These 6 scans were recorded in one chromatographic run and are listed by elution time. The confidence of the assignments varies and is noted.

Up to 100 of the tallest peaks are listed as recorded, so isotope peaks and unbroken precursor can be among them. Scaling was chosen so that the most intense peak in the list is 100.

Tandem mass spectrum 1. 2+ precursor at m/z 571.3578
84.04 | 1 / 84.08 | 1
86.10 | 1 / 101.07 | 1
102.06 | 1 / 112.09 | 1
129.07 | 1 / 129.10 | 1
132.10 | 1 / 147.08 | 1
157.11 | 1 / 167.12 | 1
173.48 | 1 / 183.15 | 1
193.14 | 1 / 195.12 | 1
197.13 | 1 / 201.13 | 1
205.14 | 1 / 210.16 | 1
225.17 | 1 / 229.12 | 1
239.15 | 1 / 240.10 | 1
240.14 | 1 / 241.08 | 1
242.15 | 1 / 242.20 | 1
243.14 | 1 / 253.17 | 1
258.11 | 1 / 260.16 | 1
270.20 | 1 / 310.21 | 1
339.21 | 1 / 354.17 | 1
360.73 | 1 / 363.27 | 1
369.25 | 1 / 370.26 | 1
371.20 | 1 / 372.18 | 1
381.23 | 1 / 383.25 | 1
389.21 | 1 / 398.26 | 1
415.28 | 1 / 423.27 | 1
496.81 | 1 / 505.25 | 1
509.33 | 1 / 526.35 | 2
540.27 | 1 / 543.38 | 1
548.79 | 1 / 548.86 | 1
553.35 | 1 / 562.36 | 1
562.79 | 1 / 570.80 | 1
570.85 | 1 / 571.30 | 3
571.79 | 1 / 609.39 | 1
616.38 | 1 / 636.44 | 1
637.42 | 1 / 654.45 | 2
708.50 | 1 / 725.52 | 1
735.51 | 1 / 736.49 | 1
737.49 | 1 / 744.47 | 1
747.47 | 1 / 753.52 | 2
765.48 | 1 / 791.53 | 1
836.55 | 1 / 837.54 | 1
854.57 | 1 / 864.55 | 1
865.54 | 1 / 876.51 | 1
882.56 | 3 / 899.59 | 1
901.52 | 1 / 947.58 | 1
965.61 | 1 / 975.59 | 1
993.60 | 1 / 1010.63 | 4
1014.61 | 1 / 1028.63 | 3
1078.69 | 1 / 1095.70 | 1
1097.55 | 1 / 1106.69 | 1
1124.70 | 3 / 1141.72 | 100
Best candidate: RLQKKVEQL
Est. probability: 90%
Calculated monoisotopic mass: 1140.6979 Da; Error: +2.8 ppm; Matched intensity: 84%; Protein: CCAAT/enhancer-binding protein beta (CEBPB, P17676); Measured neutral mass: 1140.701 Da
Fragment annotation: 1141.72 precursor | 1010.63 b8 | 882.56 b7 | 654.45 b5 | 753.52 b6 | 526.35 b4 | 993.60 b8-NH3 | 725.52 a6 | 242.15 y2-H2O | 854.57 a7 | 398.26 b3 | 84.08 K-NH3 immonium | 735.51 b6-H2O | 243.14 y2-NH3 | 562.36 precursor-H2O 2+ | 637.42 b5-NH3 | 509.33 b4-NH3 | 864.55 b7-H2O | 636.44 b5-H2O | 260.16 y2 | 86.10 L/I immonium | 253.17 b2-NH3 | 616.38 y5 | 132.10 y1 | 84.04 E-H2O immonium | 496.81 b8-H2O 2+ | 381.23 b3-NH3 | 102.06 E immonium | 270.20 b2 | 865.54 b7-NH3 | 371.20 y3-H2O | 370.26 a3 | 101.07 Q immonium | 112.09 R-NH3 immonium | 372.18 y3-NH3 | 389.21 y3 | 744.47 y6 | 736.49 b6-NH3 | 242.20 a2

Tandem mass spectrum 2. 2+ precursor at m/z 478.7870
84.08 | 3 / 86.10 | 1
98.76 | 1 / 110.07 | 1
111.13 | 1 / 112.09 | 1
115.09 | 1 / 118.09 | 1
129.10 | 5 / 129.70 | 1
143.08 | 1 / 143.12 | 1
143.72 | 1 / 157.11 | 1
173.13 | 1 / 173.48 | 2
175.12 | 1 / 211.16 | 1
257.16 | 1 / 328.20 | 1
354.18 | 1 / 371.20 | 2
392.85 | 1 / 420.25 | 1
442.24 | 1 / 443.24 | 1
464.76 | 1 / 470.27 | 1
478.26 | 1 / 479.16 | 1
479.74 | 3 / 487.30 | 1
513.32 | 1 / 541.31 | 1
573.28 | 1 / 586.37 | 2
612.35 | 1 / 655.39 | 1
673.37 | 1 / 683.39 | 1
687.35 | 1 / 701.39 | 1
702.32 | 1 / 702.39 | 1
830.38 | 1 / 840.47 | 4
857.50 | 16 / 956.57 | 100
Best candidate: unassigned
Measured neutral mass: 955.559 Da

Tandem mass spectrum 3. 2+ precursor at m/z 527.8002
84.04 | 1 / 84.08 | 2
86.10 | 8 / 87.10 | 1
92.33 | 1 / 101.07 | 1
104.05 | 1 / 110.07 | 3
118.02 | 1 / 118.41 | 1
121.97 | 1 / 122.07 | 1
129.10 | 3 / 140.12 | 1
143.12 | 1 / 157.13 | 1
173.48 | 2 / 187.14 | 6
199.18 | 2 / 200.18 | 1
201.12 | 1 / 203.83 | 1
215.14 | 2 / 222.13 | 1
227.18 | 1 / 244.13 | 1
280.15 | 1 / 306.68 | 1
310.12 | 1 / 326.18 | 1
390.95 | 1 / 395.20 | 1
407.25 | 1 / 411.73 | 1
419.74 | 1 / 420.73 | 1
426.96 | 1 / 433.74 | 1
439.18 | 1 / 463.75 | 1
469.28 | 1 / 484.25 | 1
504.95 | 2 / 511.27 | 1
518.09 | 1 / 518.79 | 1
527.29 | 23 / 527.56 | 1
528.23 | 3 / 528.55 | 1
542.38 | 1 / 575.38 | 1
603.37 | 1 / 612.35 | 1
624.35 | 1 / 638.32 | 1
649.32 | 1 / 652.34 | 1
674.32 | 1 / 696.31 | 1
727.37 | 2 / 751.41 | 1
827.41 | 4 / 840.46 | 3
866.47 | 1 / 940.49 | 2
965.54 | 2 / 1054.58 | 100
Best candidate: TLIDKGTHVA
Est. probability: 90%
Calculated monoisotopic mass: 1053.5819 Da; Error: +3.8 ppm; Matched intensity: 67%; Protein: TBC1 domain family member 31 (TBC1D31, Q96DN5); Measured neutral mass: 1053.586 Da
Fragment annotation: 1054.58 precursor | 86.10 L/I immonium | 187.14 a2 | 840.46 y8 | 110.07 H immonium | 215.14 b2 | 84.08 K-NH3 immonium | 965.54 b9 | 727.37 y7 | 433.74 b8 2+ | 612.35 y6 | 420.73 y8 2+ | 866.47 b8 | 326.18 y3 | 518.79 precursor-H2O 2+ | 411.73 y8-H2O 2+ | 484.25 y5 | 87.10 L/I immonium iso1 | 306.68 y6 2+

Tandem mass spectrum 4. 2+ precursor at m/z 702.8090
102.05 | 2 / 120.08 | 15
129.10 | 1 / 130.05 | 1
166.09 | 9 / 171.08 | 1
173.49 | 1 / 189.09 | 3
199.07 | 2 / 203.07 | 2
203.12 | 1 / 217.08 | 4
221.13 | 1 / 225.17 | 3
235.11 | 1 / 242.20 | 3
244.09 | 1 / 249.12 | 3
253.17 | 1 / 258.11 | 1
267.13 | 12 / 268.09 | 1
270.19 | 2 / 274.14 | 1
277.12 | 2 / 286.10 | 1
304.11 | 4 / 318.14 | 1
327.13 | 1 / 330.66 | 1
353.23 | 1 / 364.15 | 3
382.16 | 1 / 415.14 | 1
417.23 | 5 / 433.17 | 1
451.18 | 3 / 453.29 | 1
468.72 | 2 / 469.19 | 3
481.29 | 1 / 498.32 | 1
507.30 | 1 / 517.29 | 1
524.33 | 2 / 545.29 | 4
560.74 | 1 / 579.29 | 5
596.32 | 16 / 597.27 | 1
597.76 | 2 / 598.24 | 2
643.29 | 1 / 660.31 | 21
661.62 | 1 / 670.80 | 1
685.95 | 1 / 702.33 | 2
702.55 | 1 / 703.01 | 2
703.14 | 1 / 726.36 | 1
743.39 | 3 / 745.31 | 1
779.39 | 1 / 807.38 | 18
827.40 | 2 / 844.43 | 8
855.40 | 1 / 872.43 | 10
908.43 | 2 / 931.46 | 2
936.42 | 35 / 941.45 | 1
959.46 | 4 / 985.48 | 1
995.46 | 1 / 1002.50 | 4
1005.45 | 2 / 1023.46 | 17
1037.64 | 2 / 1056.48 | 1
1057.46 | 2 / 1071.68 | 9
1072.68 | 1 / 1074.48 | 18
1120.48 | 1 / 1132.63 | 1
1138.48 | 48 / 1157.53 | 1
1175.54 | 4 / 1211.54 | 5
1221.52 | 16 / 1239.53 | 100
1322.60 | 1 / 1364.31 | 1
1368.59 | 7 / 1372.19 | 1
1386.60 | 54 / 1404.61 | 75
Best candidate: RIM(+15.99)QDFESDTF
Est. probability: 99%
Calculated monoisotopic mass: 1403.6027 Da; Error: +0.5 ppm; Matched intensity: 78%; Measured neutral mass: 1403.603 Da
Fragment annotation: 1239.53 b10 | 1404.61 precursor | 1138.48 b9 | 936.42 b7 | 660.31 b5 | 807.38 b6 | 1074.48 b9-CH4SO | 1023.46 b8 | 1221.52 b10-H2O | 596.32 b5-CH4SO | 120.08 F immonium | 267.13 y2 | 872.43 b7-CH4SO | 166.09 y1 | 417.23 b3 | 1211.54 a10 | 217.08 internal ES | 1175.54 b10-CH4SO | 304.11 internal SDT | 545.29 b4 | 959.46 b8-CH4SO | 242.20 a2 | 451.18 y4-H2O | 469.19 y4 | 743.39 b6-CH4SO | 249.12 y2-H2O | 364.15 y3-H2O | 189.09 internal ES-CO | 1005.45 b8-H2O | 468.72 b7 2+ | 102.05 E immonium | 277.12 internal FE | 203.07 internal SD | 598.24 y5 | 199.07 internal ES-H2O | 908.43 a7 | 270.19 b2 | 1120.48 b9-H2O | 560.74 b9-H2O 2+ | 330.66 b5 2+ | 253.17 b2-NH3 | 995.46 a8 | 643.29 b5-NH3 | 481.29 b4-CH4SO | 286.10 internal SDT-H2O | 745.31 y6 | 779.39 a6 | 382.16 y3 | 353.23 b3-CH4SO | 517.29 a4 | 244.09 internal QD

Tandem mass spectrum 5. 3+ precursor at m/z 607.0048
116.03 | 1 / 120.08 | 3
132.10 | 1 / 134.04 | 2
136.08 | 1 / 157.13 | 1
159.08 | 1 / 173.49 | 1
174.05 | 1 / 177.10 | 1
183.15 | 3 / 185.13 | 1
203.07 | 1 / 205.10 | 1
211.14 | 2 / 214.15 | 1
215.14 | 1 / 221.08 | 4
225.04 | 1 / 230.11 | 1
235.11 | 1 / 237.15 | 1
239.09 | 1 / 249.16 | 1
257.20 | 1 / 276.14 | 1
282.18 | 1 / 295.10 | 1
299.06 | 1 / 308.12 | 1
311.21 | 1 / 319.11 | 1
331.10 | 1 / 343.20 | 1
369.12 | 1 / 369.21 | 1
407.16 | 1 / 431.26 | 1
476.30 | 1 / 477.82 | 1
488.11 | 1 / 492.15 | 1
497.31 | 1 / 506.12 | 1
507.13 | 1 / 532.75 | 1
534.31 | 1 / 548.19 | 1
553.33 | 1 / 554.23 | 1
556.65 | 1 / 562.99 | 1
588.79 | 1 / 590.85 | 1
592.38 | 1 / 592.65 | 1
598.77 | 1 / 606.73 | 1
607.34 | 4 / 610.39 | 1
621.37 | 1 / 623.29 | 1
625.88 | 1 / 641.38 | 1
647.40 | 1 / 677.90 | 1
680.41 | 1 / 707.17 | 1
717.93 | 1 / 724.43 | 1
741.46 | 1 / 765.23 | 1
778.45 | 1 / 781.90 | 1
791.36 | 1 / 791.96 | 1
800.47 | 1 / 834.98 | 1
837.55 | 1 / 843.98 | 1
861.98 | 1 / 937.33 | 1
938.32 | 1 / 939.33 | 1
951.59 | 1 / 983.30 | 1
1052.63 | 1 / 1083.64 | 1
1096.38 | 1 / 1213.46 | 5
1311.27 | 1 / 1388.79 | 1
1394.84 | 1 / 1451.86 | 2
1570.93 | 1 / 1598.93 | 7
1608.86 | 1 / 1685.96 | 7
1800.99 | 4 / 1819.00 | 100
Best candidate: PLASKLNKVTQLTGFSD
Est. probability: 90%
Calculated monoisotopic mass: 1817.9887 Da; Error: +2.1 ppm; Matched intensity: 80%; Protein: Coatomer subunit beta (COPB1, P53618); Measured neutral mass: 1817.993 Da
Fragment annotation: 1819.00 precursor | 1685.96 b16 | 1598.93 b15 | 221.08 y2 | 120.08 F immonium | 183.15 a2 | 1451.86 b14 | 134.04 y1 | 211.14 b2 | 1608.86 y15 | 1394.84 b13 | 1570.93 a15 | 282.18 b3 | 647.40 b12 2+ | 203.07 y2-H2O | 610.39 b6 | 951.59 b9 | 592.38 b6-H2O | 369.21 b4 | 497.31 b5 | 724.43 b7 | 116.03 y1-H2O | 343.20 internal TQL | 407.16 y4-H2O | 249.16 b5 2+ | 590.85 b11 2+ | 476.30 b9 2+

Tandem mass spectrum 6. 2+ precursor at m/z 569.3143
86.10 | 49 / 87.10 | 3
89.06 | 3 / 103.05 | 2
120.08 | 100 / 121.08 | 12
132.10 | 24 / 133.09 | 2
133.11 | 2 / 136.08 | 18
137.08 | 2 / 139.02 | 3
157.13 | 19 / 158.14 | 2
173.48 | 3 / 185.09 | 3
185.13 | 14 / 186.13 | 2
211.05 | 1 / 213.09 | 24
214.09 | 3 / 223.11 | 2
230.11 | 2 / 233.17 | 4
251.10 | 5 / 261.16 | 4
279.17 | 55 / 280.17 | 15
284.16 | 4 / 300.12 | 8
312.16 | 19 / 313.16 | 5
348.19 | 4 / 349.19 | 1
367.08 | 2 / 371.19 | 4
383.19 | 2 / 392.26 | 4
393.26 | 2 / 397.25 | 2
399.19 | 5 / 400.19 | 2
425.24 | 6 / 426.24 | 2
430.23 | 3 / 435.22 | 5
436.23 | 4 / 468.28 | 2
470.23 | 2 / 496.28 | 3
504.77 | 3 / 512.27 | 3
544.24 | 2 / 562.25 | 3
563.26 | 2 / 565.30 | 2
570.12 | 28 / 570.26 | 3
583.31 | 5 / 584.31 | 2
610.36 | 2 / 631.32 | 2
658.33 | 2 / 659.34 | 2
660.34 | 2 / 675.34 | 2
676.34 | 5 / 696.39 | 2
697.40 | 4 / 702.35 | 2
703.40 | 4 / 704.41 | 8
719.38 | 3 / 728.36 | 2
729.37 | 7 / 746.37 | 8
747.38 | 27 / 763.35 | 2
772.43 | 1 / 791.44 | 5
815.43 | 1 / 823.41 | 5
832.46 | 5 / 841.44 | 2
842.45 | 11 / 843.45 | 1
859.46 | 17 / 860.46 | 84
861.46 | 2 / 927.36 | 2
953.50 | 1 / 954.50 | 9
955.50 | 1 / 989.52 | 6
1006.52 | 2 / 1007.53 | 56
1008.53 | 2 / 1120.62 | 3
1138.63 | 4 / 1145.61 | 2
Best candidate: ALYSPDVIFL
Est. probability: 99%
Calculated monoisotopic mass: 1136.6118 Da; Error: +2.0 ppm; Matched intensity: 56%; Protein: Tyrosyl-DNA phosphodiesterase 2 (TDP2, O95551); Measured neutral mass: 1136.614 Da
Fragment annotation: 120.08 F immonium | 279.17 y2 | 86.10 L/I immonium | 132.10 y1 | 213.09 internal PD | 312.16 internal PDV | 157.13 a2 | 136.08 Y immonium | 859.46 b8 | 280.17 y2 iso1 | 185.13 b2 | 121.08 F immonium iso1 | 746.37 b7 | 300.12 internal SPD | 425.24 internal PDVI | 399.19 internal SPDV | 435.22 b4 | 251.10 internal YS | 313.16 internal PDV iso1 | 348.19 b3 | 392.26 y3 | 703.40 y6 | 261.16 y2-H2O | 185.09 internal SP | 87.10 L/I immonium iso1 | 214.09 internal PD iso1 | 1006.52 b9 | 393.26 y3 iso1 | 426.24 internal PDVI iso1 | 137.08 Y immonium iso1 | 728.36 b7-H2O | 223.11 internal YS-CO | 400.19 internal SPDV iso1 | 841.44 b8-H2O | 186.13 b2 iso1 | 158.14 a2 iso1 | 133.11 y1 iso1 | 953.50 y8 | 349.19 b3 iso1 | 772.43 y7-H2O

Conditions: The sample was obtained from Homo sapiens. Digestion enzyme: none used. Recorded on Orbitrap Fusion.